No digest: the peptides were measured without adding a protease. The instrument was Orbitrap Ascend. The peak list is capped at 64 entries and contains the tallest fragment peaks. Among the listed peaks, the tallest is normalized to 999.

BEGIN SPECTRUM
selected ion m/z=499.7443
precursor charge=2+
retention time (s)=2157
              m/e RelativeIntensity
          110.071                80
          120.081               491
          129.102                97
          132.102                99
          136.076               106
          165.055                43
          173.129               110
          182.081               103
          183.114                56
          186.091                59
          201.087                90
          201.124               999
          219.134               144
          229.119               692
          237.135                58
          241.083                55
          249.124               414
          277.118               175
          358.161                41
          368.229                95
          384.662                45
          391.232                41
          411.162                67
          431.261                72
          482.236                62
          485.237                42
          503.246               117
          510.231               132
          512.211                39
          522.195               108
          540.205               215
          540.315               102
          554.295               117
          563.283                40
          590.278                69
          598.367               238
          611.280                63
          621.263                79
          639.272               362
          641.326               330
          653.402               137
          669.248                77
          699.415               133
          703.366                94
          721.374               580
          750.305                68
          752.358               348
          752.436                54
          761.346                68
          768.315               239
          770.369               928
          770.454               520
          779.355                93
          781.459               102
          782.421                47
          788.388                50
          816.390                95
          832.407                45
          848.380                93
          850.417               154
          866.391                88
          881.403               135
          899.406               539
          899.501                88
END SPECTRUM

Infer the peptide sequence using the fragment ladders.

Precursor record: m/z 499.7443 | charge 2+ | neutral mass 997.474 Da.

y ladder, read from the C-terminal end, beginning with water plus a proton (19.018):
y1 132.102: +113.084 = L/I
y3 368.229: +236.127 = a gap that fits H + V (order open)
y? 554.295: +186.066 = a gap that fits W, or A + D, or E + G (order open)
y? 641.326: +87.031 = S
y? 770.369: +129.043 = E
y? 899.406: +129.037 = E
Interval from the last y ion to the full peptide (MH+): 99.08 = V

b ions: N-terminus first, starting mass one proton (1.007):
b2 229.119: +228.112 = a gap that fits D + L/I, or E + V, or M + P (order open)
b3 358.161: +129.042 = E
b? 768.315: +410.154 = unidentified residues
From the end of the b ladder to the whole peptide (MH+, less water): 212.16 = a gap that fits L/I + V (order open)

Joining the ladders at b 768.315 and y 368.229: 137.06 = H
Joining the ladders at b 768.315 and y 132.102: 99.07 = V

These singly charged ions give only part of the sequence: VEES[186.066]HVL. L stands for leucine or isoleucine, which have the same mass.

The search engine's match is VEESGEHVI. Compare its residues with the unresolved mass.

Gap 186.066 -> GE (186.064)
Whole peptide: calculated 997.472 Da, measured 997.474.

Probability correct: 99%
Peak labels:
| m/z | ion |
|---|---|
| 110.071 | Imm-H |
| 132.102 | y1 |
| 201.124 | a2 |
| 229.119 | b2 |
| 237.135 | internal HV |
| 358.161 | b3 |
| 368.229 | y3 |
| 384.662 | b7++ |
| 411.162 | internal SGEH |
| 554.295 | y5 |
| 641.326 | y6 |
| 750.305 | b7-H2O |
| 752.358 | y7-H2O |
| 768.315 | b7 |
| 770.369 | y7 |
| 881.403 | y8-H2O |
| 899.406 | y8 |
Another precursor seems to contribute: FESKASESI, charge 2, m/z 499.25; its peaks: y2 219.134, b2 277.118, b5 563.283, y7 721.374, b7 779.355, y8 850.417, b8 866.391